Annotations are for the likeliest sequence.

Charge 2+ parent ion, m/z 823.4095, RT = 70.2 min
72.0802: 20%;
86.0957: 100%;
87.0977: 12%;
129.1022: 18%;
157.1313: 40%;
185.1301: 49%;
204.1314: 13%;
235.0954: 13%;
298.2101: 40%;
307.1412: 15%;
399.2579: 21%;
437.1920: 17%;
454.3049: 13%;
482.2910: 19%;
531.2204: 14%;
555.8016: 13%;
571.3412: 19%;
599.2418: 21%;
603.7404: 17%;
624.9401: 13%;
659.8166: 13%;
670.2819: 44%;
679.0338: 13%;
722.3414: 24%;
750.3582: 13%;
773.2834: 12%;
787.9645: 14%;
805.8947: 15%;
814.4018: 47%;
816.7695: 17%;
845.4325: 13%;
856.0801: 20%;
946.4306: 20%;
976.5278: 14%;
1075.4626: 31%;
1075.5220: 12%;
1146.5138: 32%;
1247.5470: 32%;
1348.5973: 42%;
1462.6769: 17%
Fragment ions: [(204.1314, "y2"), (307.1412, "y3"), (599.2418, "y5"), (670.2819, "y6"), (946.4306, "y8"), (1075.4626, "y9"), (1146.5138, "y10"), (1247.5470, "y11"), (1348.5973, "y12"), (185.1301, "b2"), (298.2101, "b3"), (399.2579, "b4"), (571.3412, "b6"), (976.5278, "b9"), (129.1022, "y1-H2O"), (722.3414, "y13-H2O(2+)"), (482.2910, "b5-H2O"), (845.4325, "b8-H2O"), (157.1313, "a2"), (814.4018, "parent-H2O(2+)"), (86.0957, "imm(L/I)"), (87.0977, "imm(L/I) iso1")]
Suggested sequence: IALTTAEYLAYECGK 0.99
Chemical formula: C74H116N16O24S; Calculated monoisotopic mass: 1644.8069 Da; Share of listed intensity explained: 72%; Source protein: V-type proton ATPase subunit (L484_006060, W9QL95); Location: 333-347; Precursor neutral mass: 1644.804 Da; Residues whose order the peaks leave open: I1-A2, Y8-L9, Y11-E12, G14-K15

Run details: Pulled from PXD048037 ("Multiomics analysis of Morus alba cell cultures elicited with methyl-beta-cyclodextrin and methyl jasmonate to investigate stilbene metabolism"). organism=Morus alba. The peptides come from proteins digested with trypsin. MS/MS on 6550 iFunnel Q-TOF LC/MS, fragmentation by CID.